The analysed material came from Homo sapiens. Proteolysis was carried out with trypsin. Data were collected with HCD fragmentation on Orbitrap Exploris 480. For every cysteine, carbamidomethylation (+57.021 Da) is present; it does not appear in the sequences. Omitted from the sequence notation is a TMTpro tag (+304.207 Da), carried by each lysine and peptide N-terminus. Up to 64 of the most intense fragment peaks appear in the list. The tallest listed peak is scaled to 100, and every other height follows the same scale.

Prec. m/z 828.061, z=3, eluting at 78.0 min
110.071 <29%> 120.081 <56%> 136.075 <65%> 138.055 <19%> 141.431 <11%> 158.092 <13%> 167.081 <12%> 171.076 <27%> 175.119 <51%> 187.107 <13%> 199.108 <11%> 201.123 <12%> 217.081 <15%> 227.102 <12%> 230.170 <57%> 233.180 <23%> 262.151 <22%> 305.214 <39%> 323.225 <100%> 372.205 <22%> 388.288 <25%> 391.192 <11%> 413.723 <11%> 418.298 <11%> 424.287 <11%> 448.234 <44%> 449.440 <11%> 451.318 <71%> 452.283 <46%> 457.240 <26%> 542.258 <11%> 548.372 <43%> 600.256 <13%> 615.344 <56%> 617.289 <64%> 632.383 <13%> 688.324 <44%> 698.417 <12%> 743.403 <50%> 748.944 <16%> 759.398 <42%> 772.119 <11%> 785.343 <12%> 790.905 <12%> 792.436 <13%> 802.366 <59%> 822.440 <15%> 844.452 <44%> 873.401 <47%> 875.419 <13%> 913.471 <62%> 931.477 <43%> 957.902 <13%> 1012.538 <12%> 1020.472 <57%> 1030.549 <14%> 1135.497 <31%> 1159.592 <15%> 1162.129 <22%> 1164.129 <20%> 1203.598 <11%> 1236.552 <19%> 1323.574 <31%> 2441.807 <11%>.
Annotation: 175.119 y1; 262.151 y2; 391.192 y3; 617.289 y5; 688.324 y6; 802.366 y7; 873.401 y8; 1020.472 y9; 1135.497 y10; 1236.552 y11; 1323.574 y12; 452.283 b1; 615.344 b2; 743.403 b3; 844.452 b4; 931.477 b5; 1030.549 b6; 1159.592 b7; 158.092 y1-NH3; 600.256 y5-NH3; 785.343 y7-NH3; 913.471 b5-H2O; 1012.538 b6-H2O; 424.287 a1; 187.107 internal-SV; 199.108 internal-PE-CO; 217.081 internal-ES; 227.102 internal-PE; 120.081 Imm-F; 136.075 Imm-Y; 305.214 whole tag
Possible identities:
1) FYQTSVESTDFANAPEESR | 99%
Modifications: only the fixed ones; Molecular formula: C102[13C]7H161N25[15N]2O39; Calculated mass: 2481.1621 Da; Intensity explained: 57%; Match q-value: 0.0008; Species: Homo sapiens; Order not fixed by the main ion series: P15-E16